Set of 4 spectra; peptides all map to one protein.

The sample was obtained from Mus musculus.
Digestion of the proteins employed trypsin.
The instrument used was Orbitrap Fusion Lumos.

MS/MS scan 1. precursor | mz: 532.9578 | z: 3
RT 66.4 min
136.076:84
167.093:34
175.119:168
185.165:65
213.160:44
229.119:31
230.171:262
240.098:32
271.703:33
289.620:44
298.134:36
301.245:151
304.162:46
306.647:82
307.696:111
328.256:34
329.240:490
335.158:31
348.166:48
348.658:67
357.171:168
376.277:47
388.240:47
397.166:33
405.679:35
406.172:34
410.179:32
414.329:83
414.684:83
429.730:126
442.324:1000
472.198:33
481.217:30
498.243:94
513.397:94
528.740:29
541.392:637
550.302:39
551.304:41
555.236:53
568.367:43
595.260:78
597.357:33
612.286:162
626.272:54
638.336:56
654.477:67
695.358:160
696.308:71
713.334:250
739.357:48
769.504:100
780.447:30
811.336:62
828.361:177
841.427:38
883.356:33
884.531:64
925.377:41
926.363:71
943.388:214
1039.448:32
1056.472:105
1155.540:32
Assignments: 175.119 = y1 | 304.162 = y2 | 498.243 = y3 | 612.286 = y4 | 306.647 = y4^2 | 713.334 = y5 | 357.171 = y5^2 | 828.361 = y6 | 414.684 = y6^2 | 943.388 = y7 | 472.198 = y7^2 | 1056.472 = y8 | 528.740 = y8^2 | 1155.540 = y9 | 329.240 = b1 | 442.324 = b2 | 541.392 = b3 | 654.477 = b4 | 769.504 = b5 | 884.531 = b6 | 481.217 = y3-NH3 | 595.260 = y4-NH3 | 298.134 = y4-NH3^2 | 696.308 = y5-NH3 | 348.166 = y5-H2O^2 | 348.658 = y5-NH3^2 | 811.336 = y6-NH3 | 405.679 = y6-H2O^2 | 406.172 = y6-NH3^2 | 925.377 = y7-H2O | 926.363 = y7-NH3 | 1039.448 = y8-NH3 | 301.245 = a1 | 414.329 = a2 | 513.397 = a3 | 185.165 = int(LV-CO) | 213.160 = int(LV) | 229.119 = int(LD) | 410.179 = int(TNH[Carbamidomethyl]) | 230.171 = cleaved tag
Interpretation: [TMT6plex]-VLVLDDTNH[Carbamidomethyl]ER (confidence 90%)

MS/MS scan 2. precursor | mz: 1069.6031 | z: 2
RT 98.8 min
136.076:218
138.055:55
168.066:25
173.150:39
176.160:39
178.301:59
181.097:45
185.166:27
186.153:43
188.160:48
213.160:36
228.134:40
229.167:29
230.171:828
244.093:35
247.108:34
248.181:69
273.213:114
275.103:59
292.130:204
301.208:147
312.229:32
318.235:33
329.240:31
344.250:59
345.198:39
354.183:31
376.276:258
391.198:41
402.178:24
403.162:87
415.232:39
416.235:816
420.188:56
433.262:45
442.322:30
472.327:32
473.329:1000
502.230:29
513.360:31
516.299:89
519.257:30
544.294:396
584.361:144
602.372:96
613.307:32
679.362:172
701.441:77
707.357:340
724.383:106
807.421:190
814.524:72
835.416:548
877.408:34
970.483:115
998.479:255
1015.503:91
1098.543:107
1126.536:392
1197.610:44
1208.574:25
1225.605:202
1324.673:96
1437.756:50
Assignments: 376.276 = y1 | 473.329 = y2 | 602.372 = y3 | 701.441 = y4 | 814.524 = y5 | 301.208 = b1 | 416.235 = b2 | 544.294 = b3 | 707.357 = b4 | 835.416 = b5 | 998.479 = b6 | 1126.536 = b7 | 1225.605 = b8 | 1324.673 = b9 | 1437.756 = b10 | 584.361 = y3-H2O | 1208.574 = b8-NH3 | 273.213 = a1 | 516.299 = a3 | 679.362 = a4 | 807.421 = a5 | 970.483 = a6 | 1098.543 = a7 | 1197.610 = a8 | 185.166 = int(VL-CO) | 213.160 = int(VL) | 228.134 = int(QV) | 244.093 = int(DQ) | 292.130 = int(QY) | 312.229 = int(VVL) | 391.198 = int(YQV) | 420.188 = int(QYQ) | 519.257 = int(QYQV) | 136.076 = Y immonium | 230.171 = cleaved tag
Interpretation: [TMT6plex]-ADQYQYQVVLVEPK[TMT6plex] (confidence 99%)

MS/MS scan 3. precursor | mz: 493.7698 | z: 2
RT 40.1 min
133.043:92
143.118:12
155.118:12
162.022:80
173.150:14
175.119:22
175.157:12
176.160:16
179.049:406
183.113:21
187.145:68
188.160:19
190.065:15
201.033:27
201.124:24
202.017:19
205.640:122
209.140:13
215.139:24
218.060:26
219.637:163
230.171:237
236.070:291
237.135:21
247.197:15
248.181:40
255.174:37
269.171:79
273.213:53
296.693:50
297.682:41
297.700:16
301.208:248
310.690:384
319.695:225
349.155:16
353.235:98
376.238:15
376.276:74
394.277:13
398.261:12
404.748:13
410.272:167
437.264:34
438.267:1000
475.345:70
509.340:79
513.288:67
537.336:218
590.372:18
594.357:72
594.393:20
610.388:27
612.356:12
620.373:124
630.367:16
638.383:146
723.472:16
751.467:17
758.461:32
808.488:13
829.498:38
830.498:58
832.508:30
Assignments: 179.049 = y1 | 236.070 = y2 | 349.155 = y3 | 301.208 = b1 | 438.267 = b2 | 537.336 = b3 | 638.383 = b4 | 319.695 = b4^2 | 751.467 = b5 | 376.238 = b5^2 | 808.488 = b6 | 404.748 = b6^2 | 218.060 = y2-H2O | 620.373 = b4-H2O | 310.690 = b4-H2O^2 | 273.213 = a1 | 410.272 = a2 | 509.340 = a3 | 610.388 = a4 | 723.472 = a5 | 183.113 = int(VT-H2O) | 187.145 = int(TL-CO) | 201.124 = int(VT) | 209.140 = int(HV-CO) | 215.139 = int(TL) | 237.135 = int(HV) | 133.043 = C(cam) immonium | 230.171 = cleaved tag
Interpretation: [TMT6plex]-AHVTLGC[Carbamidomethyl] (confidence 98%)

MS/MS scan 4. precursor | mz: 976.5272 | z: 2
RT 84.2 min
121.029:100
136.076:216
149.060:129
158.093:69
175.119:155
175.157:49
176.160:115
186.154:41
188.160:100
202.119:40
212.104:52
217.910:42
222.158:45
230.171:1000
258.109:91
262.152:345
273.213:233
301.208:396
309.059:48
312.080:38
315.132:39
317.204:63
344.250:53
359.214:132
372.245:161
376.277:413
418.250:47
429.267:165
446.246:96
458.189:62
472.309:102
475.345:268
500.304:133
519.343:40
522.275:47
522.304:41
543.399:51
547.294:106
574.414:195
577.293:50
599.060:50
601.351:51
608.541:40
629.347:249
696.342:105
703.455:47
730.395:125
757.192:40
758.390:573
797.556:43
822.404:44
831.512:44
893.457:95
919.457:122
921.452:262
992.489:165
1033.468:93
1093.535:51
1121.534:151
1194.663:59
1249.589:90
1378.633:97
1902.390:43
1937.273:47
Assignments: 376.277 = y1 | 475.345 = y2 | 574.414 = y3 | 703.455 = y4 | 831.512 = y5 | 1194.663 = y8 | 301.208 = b1 | 372.245 = b2 | 429.267 = b3 | 500.304 = b4 | 629.347 = b5 | 758.390 = b6 | 921.452 = b7 | 992.489 = b8 | 1121.534 = b9 | 1249.589 = b10 | 1378.633 = b11 | 273.213 = a1 | 344.250 = a2 | 472.309 = a4 | 601.351 = a5 | 730.395 = a6 | 893.457 = a7 | 1093.535 = a9 | 258.109 = int(Q[Deamidated]Q) | 458.189 = int(AQ[Deamidated]QE) | 136.076 = Y immonium | 230.171 = cleaved tag
Interpretation: [TMT6plex]-AAGAEEYAQ[Deamidated]QEVVK[TMT6plex] (confidence 99%)

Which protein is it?
2',3'-cyclic-nucleotide 3'-phosphodiesterase (Cnp, P16330).

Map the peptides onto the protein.
VLVLDDTNHER (117-127), ADQYQYQVVLVEPK (137-150), AAGAEEYAQQEVVK (261-274), AHVTLGC (328-334).

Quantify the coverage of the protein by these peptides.
46 of 420 amino acid residues (11%).